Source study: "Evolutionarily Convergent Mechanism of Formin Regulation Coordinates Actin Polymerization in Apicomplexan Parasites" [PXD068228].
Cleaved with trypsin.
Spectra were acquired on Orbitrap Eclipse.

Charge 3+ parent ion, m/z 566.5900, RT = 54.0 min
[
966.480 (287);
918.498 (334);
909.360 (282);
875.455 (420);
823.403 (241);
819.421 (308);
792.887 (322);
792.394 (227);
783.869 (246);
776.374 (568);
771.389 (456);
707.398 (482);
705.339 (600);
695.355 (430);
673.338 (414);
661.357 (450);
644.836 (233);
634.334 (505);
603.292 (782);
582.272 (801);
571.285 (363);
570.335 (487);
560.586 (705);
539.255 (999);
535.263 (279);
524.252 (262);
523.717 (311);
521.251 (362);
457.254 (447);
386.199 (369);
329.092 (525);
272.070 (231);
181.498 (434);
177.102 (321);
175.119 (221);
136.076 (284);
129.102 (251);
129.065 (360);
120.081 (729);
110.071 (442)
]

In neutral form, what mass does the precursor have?
1696.748 Da, where the mass equals 3 times (m/z − 1.00728).

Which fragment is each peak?
175.119: y1 +R, 521.251: y4 +M(+15.99)QA, 634.334: y5 +L, 771.389: y6 +H, 386.199: y6^2, 524.252: y8^2 +FE, 603.292: y10^2 +AS, 705.339: y12^2 +GF, 457.254: y4-CH4SO, 570.335: y5-CH4SO, 707.398: y6-CH4SO, 673.338: y12-CH4SO^2, 272.070: b2-NH3, 329.092: b3-NH3, 909.360: b8-H2O, 523.717: b9-H2O^2, 560.586: precursor-H2O^3, 110.071: H immonium, 120.081: F immonium

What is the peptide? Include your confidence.
  QC(+57.02)GFASFEHLM(+15.99)QAR (prob. 0.99)

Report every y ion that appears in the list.
y1, y4, y5, y6, y8, y10 and y12.

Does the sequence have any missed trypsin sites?
Missed sites: 0.

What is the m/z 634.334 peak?
m/z 634.334 is y5: the last 5 residues (LMQAR), charge 1+.

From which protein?
Translocation protein SEC62 (TGME49_293570, S8GVG0), residues 330 to 343.